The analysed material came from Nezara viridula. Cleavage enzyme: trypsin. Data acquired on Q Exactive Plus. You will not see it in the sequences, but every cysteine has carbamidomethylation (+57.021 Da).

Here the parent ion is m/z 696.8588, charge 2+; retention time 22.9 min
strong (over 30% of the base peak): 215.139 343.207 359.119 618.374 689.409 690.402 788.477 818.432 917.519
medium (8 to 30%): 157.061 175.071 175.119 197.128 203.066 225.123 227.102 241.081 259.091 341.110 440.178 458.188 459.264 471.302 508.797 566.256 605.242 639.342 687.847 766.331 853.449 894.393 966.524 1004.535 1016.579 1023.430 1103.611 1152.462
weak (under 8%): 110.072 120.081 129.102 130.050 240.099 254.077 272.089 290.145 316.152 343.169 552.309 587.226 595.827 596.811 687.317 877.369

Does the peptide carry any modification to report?
Nope.

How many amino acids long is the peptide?
The peptide has 13 residues.

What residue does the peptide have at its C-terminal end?
Arginine, i.e. R.

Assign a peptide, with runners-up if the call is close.
DSSSVEVAFKPAR - almost certain, 99%

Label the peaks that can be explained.
mz,ion
175.119,y1
343.207,y3
471.302,y4
618.374,y5
689.409,y6
788.477,y7
917.519,y8
459.264,y8++
1016.579,y9
508.797,y9++
1103.611,y10
552.309,y10++
595.827,y11++
639.342,y12++
203.066,b2
605.242,b6
272.089,b3-H2O
359.119,b4-H2O
458.188,b5-H2O
587.226,b6-H2O
175.071,a2
687.847,parent-H2O++
316.152,internal SVE
120.081,imm. F

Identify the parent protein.
Cytoplasmic aconitate hydratase (NEZAVI_LOCUS1734, A0A9P0H2T1), residues 73 to 85.

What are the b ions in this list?
b2 and b6.

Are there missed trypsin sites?
Zero missed sites.

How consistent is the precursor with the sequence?
m/z (calc) = 696.8595; error = -1.0 ppm.